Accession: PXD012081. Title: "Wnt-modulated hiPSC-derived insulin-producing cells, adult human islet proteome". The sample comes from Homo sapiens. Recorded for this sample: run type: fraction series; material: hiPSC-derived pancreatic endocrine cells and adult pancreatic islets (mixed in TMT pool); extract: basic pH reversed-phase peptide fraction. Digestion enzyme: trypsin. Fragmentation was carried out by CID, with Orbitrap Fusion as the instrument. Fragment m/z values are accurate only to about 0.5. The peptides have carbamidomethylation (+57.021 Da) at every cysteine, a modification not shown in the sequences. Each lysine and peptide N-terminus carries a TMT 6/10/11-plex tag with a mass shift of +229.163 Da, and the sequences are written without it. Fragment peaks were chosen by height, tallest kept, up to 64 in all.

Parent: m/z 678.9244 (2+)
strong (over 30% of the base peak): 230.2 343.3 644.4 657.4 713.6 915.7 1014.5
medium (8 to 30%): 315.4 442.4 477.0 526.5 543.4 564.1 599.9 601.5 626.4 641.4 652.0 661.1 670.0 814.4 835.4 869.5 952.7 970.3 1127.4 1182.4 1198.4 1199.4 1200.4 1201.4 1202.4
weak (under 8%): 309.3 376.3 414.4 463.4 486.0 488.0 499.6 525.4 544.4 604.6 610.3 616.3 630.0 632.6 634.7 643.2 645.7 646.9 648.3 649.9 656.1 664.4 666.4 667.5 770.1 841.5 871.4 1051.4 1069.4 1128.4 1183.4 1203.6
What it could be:
#1 IVTTPQTVLR [secure]
Mods: only the fixed ones; Molecular formula: C58[13C]4H110N15[15N]O17; Calculated mass: 1355.8339 Da; Precursor mass error: +0.2 ppm; Source protein: Large ribosomal subunit protein bL21m (MRPL21, Q7Z2W9); Residues: 185-194; Species: Homo sapiens; Measured neutral mass: 1355.834 Da; Order taken from the database: P5-Q6, T7-R10
Peak annotations:
* 315.4 = a1
* 343.3 = b1
* 414.4 = a2
* 442.4 = b2
* 525.4 = b3-H2O
* 543.4 = b3
* 544.4 = b3 isotope
* 626.4 = b4-H2O
* 644.4 = b4
* 670.0 = parent-H2O++
* 713.6 = y6
* 814.4 = y7
* 841.5 = a6
* 869.5 = b6
* 915.7 = y8
* 952.7 = b7-H2O
* 1014.5 = y9